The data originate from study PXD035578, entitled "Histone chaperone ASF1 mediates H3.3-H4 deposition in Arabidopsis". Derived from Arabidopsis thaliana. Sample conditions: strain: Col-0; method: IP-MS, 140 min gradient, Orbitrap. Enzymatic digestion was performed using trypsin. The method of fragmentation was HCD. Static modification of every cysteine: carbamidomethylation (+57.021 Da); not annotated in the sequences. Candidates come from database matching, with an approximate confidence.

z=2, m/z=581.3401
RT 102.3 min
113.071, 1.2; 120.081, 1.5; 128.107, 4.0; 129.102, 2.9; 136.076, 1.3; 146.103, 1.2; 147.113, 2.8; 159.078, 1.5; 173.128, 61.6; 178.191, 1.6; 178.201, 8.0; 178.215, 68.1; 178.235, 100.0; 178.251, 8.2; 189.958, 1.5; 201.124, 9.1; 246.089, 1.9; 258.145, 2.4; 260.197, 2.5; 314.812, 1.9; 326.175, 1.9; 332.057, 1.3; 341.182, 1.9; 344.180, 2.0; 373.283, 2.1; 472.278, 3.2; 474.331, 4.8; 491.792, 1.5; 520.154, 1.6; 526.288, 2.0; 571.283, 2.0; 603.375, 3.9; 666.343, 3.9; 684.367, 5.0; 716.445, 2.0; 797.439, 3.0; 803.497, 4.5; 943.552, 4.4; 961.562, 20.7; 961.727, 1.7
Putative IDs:
  SIGTSIETLLK | 99%
PTMs: none; Chemical formula: C51H92N12O18; Mass error: +0.3 ppm; Explained intensity: 37%; Bonds covered: 9 of 10; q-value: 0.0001; Measured neutral mass: 1160.666 Da; Order taken from the database: S1-I2
Peak labels: [(129.102, "y1-H2O"), (147.113, "y1"), (173.128, "a2"), (201.124, "b2"), (258.145, "b3"), (260.197, "y2"), (326.175, "int. IET-H2O"), (341.182, "b4-H2O"), (344.180, "int. IET"), (373.283, "y3"), (472.278, "y9-H2O++"), (474.331, "y4"), (603.375, "y5"), (716.445, "y6"), (803.497, "y7"), (943.552, "y9-H2O"), (961.562, "y9")]